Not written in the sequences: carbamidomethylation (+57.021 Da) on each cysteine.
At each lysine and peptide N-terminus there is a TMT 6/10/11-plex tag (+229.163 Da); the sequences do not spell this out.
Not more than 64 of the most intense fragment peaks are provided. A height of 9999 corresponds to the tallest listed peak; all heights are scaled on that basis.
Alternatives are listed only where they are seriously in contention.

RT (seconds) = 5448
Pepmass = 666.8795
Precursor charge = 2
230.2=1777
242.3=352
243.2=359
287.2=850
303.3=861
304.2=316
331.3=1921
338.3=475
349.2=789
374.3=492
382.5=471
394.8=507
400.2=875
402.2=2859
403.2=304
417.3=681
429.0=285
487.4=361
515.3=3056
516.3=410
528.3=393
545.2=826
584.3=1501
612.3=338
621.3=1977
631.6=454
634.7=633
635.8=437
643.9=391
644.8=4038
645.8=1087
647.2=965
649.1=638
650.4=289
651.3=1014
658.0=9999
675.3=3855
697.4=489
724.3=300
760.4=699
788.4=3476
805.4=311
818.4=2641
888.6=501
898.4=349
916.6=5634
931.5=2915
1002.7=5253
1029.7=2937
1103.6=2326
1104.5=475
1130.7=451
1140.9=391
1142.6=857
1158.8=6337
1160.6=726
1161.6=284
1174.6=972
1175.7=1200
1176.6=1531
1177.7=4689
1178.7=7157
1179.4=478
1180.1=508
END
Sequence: TALCIQLER - near certain
Modifications: only the fixed ones
Elemental formula: C54[13C]4H102N15[15N]O17S
Monoisotopic mass: 1331.7434 Da
Intensity explained: 58%
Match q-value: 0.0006
Protein match: N-alpha-acetyltransferase 25 (PAPYR_5013, A0ABQ8UIZ6)
Observed mass: 1331.744 Da
Order not fixed by the main ion series: none
Peak identities: 417.3 y3 | 545.2 y4 | 818.4 y6 | 931.5 y7 | 1002.7 y8 | 331.3 b1 | 402.2 b2 | 515.3 b3 | 675.3 b4 | 788.4 b5 | 916.6 b6 | 1029.7 b7 | 1158.8 b8 | 287.2 y2-NH3 | 400.2 y3-NH3 | 528.3 y4-NH3 | 898.4 b6-H2O | 303.3 a1 | 374.3 a2 | 487.4 a3 | 888.6 a6 | 1130.7 a8 | 658.0 precursor-H2O++ | 403.2 b2 isotope | 516.3 b3 isotope

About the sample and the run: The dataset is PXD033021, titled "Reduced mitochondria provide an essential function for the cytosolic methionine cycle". Sample source (organism): Paratrimastix pyriformis. Sample details: material: cells; tmt channels: differential centrifugation subcellular fractions (LOPIT). Proteolysis: trypsin. Instrument: Orbitrap Fusion, CID. Fragment m/z values are accurate only to about 0.5.